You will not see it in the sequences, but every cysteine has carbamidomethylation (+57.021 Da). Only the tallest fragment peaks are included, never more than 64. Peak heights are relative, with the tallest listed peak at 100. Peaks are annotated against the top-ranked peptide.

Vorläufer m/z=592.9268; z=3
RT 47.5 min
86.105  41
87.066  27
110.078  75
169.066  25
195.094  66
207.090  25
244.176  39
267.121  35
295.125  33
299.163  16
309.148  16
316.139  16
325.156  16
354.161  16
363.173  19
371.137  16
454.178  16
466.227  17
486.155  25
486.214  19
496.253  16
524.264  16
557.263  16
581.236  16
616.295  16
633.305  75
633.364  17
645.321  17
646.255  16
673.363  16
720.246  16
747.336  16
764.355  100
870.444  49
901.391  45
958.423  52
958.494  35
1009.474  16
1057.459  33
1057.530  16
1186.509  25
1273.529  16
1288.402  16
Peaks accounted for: y6 (633.305) | y7 (764.355) | y8 (901.391) | y9 (958.423) | y10 (1057.530) | y11 (1186.509) | y12 (1273.529) | b7 (720.246) | y6-NH3 (616.295) | y7-NH3 (747.336) | b2-NH3 (169.066) | b5-H2O (486.155) | IGAG internal (299.163) | SEV internal (316.139)
Call: GQM(ox)GNSEVGHMCIGAGR (very likely)
Mods: oxidation on M3; Chemical formula: C68H113N25O25S3; Calculated mass: 1775.7502 Da; Precursor error: +4.7 ppm; Intensity explained: 38%; Protein's organism: Helicobacter pylori; Precursor neutral mass: 1775.759 Da; Order taken from the database: G1-N5, C12-R17

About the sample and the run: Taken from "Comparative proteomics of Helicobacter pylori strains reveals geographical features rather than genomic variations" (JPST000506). Sample conditions: organism: Helicobacter pylori. The peptides result from digestion with trypsin.